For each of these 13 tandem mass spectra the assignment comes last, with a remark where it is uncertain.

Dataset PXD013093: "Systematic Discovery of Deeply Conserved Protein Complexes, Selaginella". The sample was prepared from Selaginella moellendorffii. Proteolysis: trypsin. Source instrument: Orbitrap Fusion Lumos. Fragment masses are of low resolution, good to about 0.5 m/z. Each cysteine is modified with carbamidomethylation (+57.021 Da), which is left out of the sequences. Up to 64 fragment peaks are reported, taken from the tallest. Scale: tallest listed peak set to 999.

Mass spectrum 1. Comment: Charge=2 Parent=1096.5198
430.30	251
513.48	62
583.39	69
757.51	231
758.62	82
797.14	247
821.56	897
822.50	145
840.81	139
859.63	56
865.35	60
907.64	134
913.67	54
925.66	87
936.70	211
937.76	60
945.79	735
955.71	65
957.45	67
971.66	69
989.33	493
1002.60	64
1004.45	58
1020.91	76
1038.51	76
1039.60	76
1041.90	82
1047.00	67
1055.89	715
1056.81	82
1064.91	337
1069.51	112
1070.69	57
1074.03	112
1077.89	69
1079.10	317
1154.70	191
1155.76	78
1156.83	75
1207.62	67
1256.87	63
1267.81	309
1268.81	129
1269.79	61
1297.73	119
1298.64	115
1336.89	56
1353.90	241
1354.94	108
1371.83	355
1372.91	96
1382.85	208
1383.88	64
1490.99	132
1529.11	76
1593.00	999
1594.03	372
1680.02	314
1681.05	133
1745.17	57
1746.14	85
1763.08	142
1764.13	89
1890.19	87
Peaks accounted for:
430.30 y4
821.56 y7 +PFM[+15.9949]
936.70 y8 +D
1154.70 y9 +W[+31.9898]
1267.81 y10 +L
1382.85 y11 +D
1593.00 y13 +PL
797.14 y13++
1680.02 y14 +S
840.81 y14++
1890.19 y16 +PL
945.79 y16++
989.33 y17++ +S
513.48 b5
925.66 b9
1256.87 b11 +LW[+31.9898]
1371.83 b12 +D
1763.08 b15 +PFM[+15.9949]
583.39 b6-NH3
907.64 b9-H2O
1353.90 b12-H2O
822.50 y7 13C
937.76 y8 13C
1155.76 y9 13C
1268.81 y10 13C
1354.94 b12-H2O 13C
1372.91 b12 13C
1383.88 y11 13C
1594.03 y13 13C
1681.05 y14 13C
1764.13 b15 13C
Putative peptide: QSSPLSPLDLW[+31.9898]DPFM[+15.9949]PASR
How sure: 90%
Other contenders: nothing close
Monoisotopic mass: 2191.0256 Da; Taxon: Selaginella moellendorffii; Stretches of unproven order: Q1-S2, P4-L5, P7-L8, P13-M15, P16-R19

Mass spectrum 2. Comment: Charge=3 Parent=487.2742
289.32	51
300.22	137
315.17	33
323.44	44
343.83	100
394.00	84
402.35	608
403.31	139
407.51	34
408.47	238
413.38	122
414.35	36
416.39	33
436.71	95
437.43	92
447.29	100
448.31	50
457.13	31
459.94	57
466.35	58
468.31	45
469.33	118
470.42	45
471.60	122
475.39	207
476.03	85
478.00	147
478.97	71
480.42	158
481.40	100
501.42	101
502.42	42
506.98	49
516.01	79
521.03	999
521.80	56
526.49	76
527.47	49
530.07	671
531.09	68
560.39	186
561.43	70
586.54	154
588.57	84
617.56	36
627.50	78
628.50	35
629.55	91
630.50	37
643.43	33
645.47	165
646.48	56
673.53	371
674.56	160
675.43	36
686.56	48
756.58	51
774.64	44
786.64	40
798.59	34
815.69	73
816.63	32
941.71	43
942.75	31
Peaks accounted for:
289.32 y2 +NR
402.35 y3 +I
501.42 y4 +V
588.57 y5 +S
645.47 y6 +G
323.44 y6++
774.64 y7 +E
416.39 y8++ +G
629.55 b5
686.56 b6 +G
343.83 b6++
408.47 b7++ +E
436.71 b8++ +G
480.42 b9++ +S
530.07 b10++ +V
586.54 b11++ +I
521.03 b10-H2O++
403.31 y3 13C
630.50 b5 13C
646.48 y6 13C
Putative peptide: RLLM[+15.9949]VGEGSVINR
How sure: 99%
Other contenders: nothing close
Monoisotopic mass: 1458.7977 Da; Cleavage: one end was not made by the enzyme; Stretches of unproven order: R1-V5, N12-R13

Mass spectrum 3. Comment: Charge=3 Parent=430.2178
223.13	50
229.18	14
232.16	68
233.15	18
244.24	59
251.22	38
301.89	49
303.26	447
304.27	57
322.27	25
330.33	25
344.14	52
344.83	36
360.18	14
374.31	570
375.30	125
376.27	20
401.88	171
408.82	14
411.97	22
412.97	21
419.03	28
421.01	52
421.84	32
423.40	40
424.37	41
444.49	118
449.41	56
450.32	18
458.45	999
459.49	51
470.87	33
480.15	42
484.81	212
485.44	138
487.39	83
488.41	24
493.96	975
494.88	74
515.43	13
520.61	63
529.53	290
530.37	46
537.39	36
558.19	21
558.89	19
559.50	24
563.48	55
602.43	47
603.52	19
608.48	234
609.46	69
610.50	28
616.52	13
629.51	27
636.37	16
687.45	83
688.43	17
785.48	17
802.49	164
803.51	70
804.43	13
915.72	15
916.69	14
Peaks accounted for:
232.16 y2 +GR
303.26 y3 +A
374.31 y4 +A
487.39 y5 +L
244.24 y5++
602.43 y6 +D
301.89 y6++
687.45 b6
802.49 b7 +D
401.88 b7++
458.45 b8++ +L
493.96 b9++ +A
529.53 b10++ +A
484.81 b9-H2O++
488.41 y5 13C
603.52 y6 13C
688.43 b6 13C
803.51 b7 13C
Putative peptide: W[+31.9898]RPSGADLAAGR
How sure: 85%
Other contenders: nothing close
Monoisotopic mass: 1287.6320 Da; Stretches of unproven order: W1-A6, G11-R12

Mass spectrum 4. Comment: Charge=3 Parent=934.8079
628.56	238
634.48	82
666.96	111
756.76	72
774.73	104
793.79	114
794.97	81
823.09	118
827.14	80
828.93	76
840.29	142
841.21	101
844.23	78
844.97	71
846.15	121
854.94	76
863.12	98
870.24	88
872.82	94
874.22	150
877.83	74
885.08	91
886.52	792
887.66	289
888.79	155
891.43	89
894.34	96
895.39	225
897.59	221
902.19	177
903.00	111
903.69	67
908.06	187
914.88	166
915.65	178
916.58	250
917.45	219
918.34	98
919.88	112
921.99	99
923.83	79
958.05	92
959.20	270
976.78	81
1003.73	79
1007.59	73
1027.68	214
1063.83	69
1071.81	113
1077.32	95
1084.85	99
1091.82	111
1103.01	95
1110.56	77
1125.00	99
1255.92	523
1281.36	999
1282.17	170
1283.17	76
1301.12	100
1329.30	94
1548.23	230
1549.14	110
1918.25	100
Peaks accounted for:
886.52 y9
1071.81 y12 +GGA
1255.92 y14 +PS
628.56 y14++
1084.85 b11
1548.23 b15
774.73 b15++
823.09 b16++ +P
895.39 b18++ +SG
923.83 b19++ +G
959.20 b20++ +A
1007.59 b21++ +P
914.88 b9 or b19-H2O++
1301.12 b13 or y27-NH3++
887.66 y9 13C
1549.14 b15 13C
Putative peptide: KGYGNLPLAIGESGW[+3.9949]PSGGAPGATVENAK
How sure: 35%
Other contenders: nothing close

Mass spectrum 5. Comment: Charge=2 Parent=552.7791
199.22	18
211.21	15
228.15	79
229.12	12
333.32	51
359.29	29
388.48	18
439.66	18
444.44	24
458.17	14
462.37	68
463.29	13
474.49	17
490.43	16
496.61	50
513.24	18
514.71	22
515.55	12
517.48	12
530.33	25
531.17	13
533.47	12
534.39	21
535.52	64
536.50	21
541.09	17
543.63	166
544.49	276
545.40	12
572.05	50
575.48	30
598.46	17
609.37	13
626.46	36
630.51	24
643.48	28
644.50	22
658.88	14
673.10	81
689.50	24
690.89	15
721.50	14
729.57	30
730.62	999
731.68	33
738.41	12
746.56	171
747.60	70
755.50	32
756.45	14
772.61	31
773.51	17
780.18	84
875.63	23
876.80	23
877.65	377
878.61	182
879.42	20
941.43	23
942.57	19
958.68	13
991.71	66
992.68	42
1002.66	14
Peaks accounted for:
333.32 y2 +WK
462.37 y3 +E
575.48 y4 +I
689.50 y5 +N
746.56 y6 +G
877.65 y7 +M
991.71 y8 +N
228.15 b2 +IN
359.29 b3 +M
530.33 b5 +GN
643.48 b6 +I
772.61 b7 +E
444.44 y3-H2O
729.57 y6-NH3
626.46 b6-NH3
755.50 b7-NH3
543.63 precursor-H2O++
463.29 y3 13C
747.60 y6 13C
756.45 b7-NH3 13C
773.51 b7 13C
878.61 y7 13C
992.68 y8 13C
Putative peptide: INMGNIEWK
How sure: 99%
Other contenders: nothing close
Monoisotopic mass: 1103.5434 Da; Cleavage: one end was not made by the enzyme; Stretches of unproven order: W8-K9

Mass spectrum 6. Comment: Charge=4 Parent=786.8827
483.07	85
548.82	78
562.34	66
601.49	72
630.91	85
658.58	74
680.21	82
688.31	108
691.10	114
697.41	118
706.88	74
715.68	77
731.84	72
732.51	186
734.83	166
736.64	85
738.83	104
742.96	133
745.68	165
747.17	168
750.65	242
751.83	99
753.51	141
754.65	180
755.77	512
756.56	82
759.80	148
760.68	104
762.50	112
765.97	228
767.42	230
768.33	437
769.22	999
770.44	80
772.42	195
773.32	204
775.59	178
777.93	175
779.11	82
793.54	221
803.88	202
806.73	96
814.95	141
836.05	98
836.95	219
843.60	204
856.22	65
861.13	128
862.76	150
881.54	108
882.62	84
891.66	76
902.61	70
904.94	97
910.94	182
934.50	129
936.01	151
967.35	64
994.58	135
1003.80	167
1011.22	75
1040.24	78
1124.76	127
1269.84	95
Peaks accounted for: -
Putative peptide: unassigned

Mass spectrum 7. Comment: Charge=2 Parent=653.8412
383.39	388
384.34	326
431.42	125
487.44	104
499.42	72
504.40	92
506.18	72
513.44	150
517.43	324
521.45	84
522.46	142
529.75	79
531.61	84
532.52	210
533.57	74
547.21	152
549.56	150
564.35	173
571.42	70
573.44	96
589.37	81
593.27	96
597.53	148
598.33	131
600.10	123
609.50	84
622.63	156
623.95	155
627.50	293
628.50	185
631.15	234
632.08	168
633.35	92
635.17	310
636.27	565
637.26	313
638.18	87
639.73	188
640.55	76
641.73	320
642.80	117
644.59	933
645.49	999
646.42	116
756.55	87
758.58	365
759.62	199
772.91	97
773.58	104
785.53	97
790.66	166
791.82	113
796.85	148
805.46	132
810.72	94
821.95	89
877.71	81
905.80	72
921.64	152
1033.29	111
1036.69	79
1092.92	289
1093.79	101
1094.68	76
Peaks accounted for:
517.43 y5
645.49 y6 +Q
758.58 y7 +I
921.64 y8 +Y
597.53 y11++ +TGN
549.56 b5
790.66 b7 +IQ
499.42 y5-H2O
521.45 a5
646.42 y6 13C
759.62 y7 13C
Putative peptide: ITGNYIQN[+0.9840]GGLR
How sure: 95%
Other contenders: nothing close
Monoisotopic mass: 1305.6677 Da; Stretches of unproven order: T2-N4, N8-R12

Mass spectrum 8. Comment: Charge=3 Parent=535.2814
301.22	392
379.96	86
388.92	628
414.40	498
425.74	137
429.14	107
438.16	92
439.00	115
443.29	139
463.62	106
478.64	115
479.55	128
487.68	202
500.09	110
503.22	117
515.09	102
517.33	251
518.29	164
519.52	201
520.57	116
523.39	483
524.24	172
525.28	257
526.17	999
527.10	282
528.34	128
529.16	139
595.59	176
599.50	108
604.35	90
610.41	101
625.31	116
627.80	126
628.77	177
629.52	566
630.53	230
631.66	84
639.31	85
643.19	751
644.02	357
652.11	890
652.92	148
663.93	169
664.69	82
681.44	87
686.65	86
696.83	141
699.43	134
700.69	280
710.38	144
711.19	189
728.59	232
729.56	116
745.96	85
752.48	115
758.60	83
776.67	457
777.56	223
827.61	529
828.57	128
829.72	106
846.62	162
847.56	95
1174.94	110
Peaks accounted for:
301.22 y3 +PGK
414.40 y4 +I
629.52 y6 +SQ
776.67 y7 +F
388.92 y7++
728.59 b6
827.61 b7 +V
652.11 b11++
700.69 b12++ +P
710.38 b6-H2O
643.19 b11-H2O++
595.59 b10++ or b5-H2O
529.16 precursor-H2O+++
630.53 y6 13C
729.56 b6 13C
777.56 y7 13C
828.57 b7 13C
Putative peptide: KPSNWDVFSQIPGK with an M+1 precursor
How sure: 85%
Other contenders: nothing close
Monoisotopic mass: 1601.8202 Da; Taxon: Selaginella moellendorffii; Stretches of unproven order: K1-D6, S9-Q10, G13-K14

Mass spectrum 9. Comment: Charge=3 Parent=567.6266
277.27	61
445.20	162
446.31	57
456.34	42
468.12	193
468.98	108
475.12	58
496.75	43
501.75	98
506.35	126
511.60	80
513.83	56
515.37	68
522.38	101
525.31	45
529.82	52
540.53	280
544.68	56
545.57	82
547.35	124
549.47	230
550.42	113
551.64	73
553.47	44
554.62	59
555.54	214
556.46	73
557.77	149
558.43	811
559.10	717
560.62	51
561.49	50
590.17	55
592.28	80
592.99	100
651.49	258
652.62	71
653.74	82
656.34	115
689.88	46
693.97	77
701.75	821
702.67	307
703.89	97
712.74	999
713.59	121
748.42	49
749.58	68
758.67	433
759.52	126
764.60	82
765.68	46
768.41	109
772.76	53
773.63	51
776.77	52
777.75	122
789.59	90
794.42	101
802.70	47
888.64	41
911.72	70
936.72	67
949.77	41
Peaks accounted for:
522.38 y4
651.49 y5 +E
764.60 y6 +L
911.72 y7 +F
712.74 y12++
277.27 b2 +FE
559.10 b5 +GKP
789.59 b7 +TE
525.31 b9++ +FL
777.75 b13++
445.20 b4-NH3
446.31 b4-NH3 13C
652.62 y5 13C
765.68 y6 13C
Putative peptide: FEGKPTEFLEFLDK with an M+1 precursor
How sure: 98%
Other contenders: nothing close
Monoisotopic mass: 1698.8505 Da; Taxon: Selaginella moellendorffii; Stretches of unproven order: F1-E2, G3-P5, T6-E7, F11-D13

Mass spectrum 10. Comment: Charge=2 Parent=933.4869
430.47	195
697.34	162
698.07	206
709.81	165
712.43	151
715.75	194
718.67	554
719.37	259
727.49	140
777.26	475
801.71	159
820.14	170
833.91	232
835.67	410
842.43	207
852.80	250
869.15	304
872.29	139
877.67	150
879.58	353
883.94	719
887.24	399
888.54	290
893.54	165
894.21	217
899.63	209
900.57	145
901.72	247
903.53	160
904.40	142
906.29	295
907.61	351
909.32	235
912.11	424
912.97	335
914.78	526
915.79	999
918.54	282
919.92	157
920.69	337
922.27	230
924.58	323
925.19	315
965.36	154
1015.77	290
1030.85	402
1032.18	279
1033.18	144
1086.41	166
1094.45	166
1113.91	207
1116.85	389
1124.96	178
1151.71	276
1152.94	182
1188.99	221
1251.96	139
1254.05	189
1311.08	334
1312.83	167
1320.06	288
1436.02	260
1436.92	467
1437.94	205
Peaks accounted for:
430.47 y4
715.75 y7 +GLD
1015.77 y10 +ANN[+0.9840]
1116.85 y11 +T
1254.05 y12 +H
1311.08 y13 +G
777.26 y15++ +EL
1151.71 b11
1436.92 b14 +GLD
924.58 precursor-H2O++
1437.94 b14 13C
Putative peptide: LAEELGHTANN[+0.9840]GLDIAVK
How sure: 95%
Other contenders: nothing close
Monoisotopic mass: 1864.9531 Da; Stretches of unproven order: L1-E3, E4-L5, A9-N11, G12-D14, I15-K18

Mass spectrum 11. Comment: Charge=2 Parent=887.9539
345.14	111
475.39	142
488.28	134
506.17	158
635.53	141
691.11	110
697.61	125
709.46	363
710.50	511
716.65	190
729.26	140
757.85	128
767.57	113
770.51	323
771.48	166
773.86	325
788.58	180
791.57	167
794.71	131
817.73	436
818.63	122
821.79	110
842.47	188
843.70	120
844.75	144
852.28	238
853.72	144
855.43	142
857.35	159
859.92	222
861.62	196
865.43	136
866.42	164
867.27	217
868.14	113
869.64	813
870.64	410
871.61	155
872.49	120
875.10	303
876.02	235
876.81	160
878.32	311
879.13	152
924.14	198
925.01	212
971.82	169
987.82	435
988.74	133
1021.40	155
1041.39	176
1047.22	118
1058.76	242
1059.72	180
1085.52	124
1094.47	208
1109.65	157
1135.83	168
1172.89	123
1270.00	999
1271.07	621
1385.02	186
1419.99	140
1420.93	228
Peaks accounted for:
475.39 y4
716.65 y7 +AAV
817.73 y8 +T
987.82 y10 +VA
1058.76 y11 +A
1172.89 y12 +N
1270.00 y13 +P
635.53 y13++
1385.02 y14 +D
506.17 b5
788.58 b8 +PNA
488.28 b5-H2O
770.51 b8-H2O
869.64 b9-H2O
818.63 y8 13C
870.64 b9-H2O 13C
988.74 y10 13C
1271.07 y13 13C
Putative peptide: EGGFDPNAVATAAVLQSK
How sure: 99%
Other contenders: nothing close
Monoisotopic mass: 1773.8897 Da; Cleavage: one end was not made by the enzyme; Stretches of unproven order: E1-F4, V9-A10, A12-V14, L15-K18

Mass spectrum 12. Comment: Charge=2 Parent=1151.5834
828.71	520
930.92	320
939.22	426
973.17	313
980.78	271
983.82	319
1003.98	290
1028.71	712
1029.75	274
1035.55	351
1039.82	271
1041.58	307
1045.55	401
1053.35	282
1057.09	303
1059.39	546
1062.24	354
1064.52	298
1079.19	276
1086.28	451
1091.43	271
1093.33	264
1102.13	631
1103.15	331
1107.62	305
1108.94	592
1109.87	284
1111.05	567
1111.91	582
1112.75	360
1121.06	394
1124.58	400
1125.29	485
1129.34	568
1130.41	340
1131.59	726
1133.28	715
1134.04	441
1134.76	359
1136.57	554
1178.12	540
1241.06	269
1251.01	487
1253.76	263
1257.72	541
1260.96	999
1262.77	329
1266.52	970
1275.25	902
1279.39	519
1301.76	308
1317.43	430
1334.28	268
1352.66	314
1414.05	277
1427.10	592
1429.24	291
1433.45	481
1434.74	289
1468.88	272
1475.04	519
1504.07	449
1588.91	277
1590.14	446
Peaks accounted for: -
Putative peptide: unidentified

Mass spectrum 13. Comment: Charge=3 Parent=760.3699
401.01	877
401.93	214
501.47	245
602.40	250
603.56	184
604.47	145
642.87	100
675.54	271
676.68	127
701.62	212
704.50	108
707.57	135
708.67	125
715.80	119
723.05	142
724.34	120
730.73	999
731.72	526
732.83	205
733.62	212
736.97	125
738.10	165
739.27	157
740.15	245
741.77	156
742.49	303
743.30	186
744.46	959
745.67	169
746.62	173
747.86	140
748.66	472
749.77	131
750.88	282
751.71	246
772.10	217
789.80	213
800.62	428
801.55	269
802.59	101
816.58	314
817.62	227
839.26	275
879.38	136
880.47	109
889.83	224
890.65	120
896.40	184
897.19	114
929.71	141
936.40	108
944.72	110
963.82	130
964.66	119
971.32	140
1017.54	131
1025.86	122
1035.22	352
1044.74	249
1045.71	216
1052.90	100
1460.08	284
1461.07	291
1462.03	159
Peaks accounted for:
501.47 y3 +YYR
602.40 y4 +T
701.62 y5 +V
816.58 y6 +D
929.71 y7 +I
1044.74 y8 +D
738.10 y12++
879.38 y15++ +GKP
707.57 b7
675.54 b13++
789.80 b15++ +ID
839.26 b16++ +V
889.83 b17++ +T
971.32 b18++ +Y
723.05 b14-H2O++
1052.90 y18++ or b19++
Putative peptide: SSAYLGKPEDSVDIDVTYYR with an M+1 precursor
How sure: 99%
Other contenders: nothing close
Monoisotopic mass: 2277.0801 Da; Stretches of unproven order: S1-L5, G6-K7, E9-V12, Y19-R20